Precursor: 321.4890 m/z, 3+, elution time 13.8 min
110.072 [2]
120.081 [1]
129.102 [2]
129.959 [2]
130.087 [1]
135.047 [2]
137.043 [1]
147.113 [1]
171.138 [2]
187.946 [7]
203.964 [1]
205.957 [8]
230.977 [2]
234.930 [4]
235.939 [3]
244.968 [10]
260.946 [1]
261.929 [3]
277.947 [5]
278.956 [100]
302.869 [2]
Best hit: KDGC[+57.0215]HFAK (prob. 60%); or another sequence or form (prob. 40%)
Observed mass: 961.445 Da
Fragment matches: 147.11 (y1), 129.10 (y1-18), 130.09 (y1-17), 110.07 (H immonium), 120.08 (F immonium)

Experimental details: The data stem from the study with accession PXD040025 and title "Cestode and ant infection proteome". The sample was taken from Temnothorax nylanderi. Proteolysis was carried out with trypsin. Run on Q Exactive HF, fragmented with HCD.